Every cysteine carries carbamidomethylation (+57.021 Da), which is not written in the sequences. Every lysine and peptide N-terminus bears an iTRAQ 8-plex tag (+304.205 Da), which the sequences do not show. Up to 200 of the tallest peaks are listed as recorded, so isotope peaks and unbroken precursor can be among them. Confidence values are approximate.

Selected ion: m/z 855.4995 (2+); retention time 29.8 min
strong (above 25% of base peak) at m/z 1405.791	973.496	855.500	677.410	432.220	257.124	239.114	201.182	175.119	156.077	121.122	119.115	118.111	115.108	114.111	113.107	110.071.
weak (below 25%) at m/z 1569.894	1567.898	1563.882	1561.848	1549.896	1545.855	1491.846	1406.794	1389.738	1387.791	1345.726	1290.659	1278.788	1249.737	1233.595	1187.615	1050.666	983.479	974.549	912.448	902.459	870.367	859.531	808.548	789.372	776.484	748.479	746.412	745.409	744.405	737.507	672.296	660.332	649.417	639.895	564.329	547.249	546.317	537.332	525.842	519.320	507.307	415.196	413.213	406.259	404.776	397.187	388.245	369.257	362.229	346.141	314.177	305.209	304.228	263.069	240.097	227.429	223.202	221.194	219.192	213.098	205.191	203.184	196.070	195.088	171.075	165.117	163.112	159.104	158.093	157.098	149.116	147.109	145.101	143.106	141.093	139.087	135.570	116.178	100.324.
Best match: KALELDQER [99%]
Chemical formula: C60[13C]14H128N20[15N]2O23
Bonds covered: 7 of 8
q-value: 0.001
Identified fragments: 175.119: y1 +R, 432.220: y3 +QE, 547.249: y4 +D, 660.332: y5 +L, 789.372: y6 +E, 902.459: y7 +L, 973.496: y8 +A, 737.507: b1 +K, 808.548: b2 +A, 1050.666: b4 +LE, 525.842: b4++, 1278.788: b6 +LD, 639.895: b6++, 158.093: y1-NH3, 415.196: y3-NH3, 855.500: precursor++, 113.107: reporter ion, 114.111: reporter ion, 115.108: reporter ion, 118.111: reporter ion, 119.115: reporter ion, 121.122: reporter ion

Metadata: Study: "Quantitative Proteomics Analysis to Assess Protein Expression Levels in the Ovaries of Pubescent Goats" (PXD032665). Species sampled: Capra hircus. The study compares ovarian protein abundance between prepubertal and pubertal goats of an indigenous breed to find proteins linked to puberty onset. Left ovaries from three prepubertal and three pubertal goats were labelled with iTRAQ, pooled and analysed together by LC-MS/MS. Experimental condition: strain: Anhui white goat; material: ovary; itraq mix: prepubertal and pubertal ovaries. Protein cleavage by trypsin. Instrument of acquisition: Q Exactive HF.